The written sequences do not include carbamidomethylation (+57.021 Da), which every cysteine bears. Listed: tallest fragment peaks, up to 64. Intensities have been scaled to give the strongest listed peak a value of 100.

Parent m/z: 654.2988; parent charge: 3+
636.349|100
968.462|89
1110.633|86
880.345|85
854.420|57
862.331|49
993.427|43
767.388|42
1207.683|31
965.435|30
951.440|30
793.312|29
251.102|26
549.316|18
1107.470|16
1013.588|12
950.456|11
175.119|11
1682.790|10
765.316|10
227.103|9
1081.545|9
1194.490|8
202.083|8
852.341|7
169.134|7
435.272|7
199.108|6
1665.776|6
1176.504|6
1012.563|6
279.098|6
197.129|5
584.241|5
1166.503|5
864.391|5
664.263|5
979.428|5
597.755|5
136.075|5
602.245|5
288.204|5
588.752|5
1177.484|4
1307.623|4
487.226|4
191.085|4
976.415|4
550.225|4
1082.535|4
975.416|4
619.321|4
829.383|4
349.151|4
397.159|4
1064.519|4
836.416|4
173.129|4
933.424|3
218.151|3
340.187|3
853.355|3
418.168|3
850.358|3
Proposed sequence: DYDRNESINSMSNFLR, 99%
Elemental formula: C81H125N25O30S
Calculated mass: 1959.8745 Da
Explained intensity: 75%
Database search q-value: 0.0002
Source protein: Protein disulfide-isomerase A5 (LOC113493919, A0A7E5VHF2)
Residues the ladder does not order: D1-Y2, D3-R4
Peak identities: {"immonium Y": 136.075, "y1": 175.119, "int(NS)": 202.083, "a2": 251.102, "b2": 279.098, "y2": 288.204, "int(SNF)": 349.151, "b6(2+)": 397.159, "y3": 435.272, "int(RNES)": 487.226, "y4": 549.316, "b4": 550.225, "b10-18(2+)": 588.752, "b10(2+)": 597.755, "y5-17": 619.321, "y5": 636.349, "b5": 664.263, "a6": 765.316, "y6": 767.388, "b6": 793.312, "y7-18": 836.416, "y7": 854.420, "b7-18": 862.331, "b7": 880.345, "y8-18": 950.456, "y8-17": 951.440, "a8": 965.435, "y8": 968.462, "b8-18": 975.416, "b8-18 iso1": 976.415, "b8": 993.427, "y9-17": 1064.519, "y9": 1081.545, "b9": 1107.470, "b10-17": 1177.484, "y14-17": 1665.776, "y14": 1682.790}

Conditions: The study covers Spodoptera frugiperda and Trichoplusia ni. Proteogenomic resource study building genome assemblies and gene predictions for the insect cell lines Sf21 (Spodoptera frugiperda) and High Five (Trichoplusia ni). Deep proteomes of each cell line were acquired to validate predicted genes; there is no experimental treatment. Experimental condition: strain: High Five; material: cells; extract: tryptic peptides, high pH reversed-phase prefractionated; method: MaxQuant Andromeda peak list, HCD FTMS. Digestion of the proteins employed trypsin. Charge deconvolution was applied to those fragments whose charge was readable.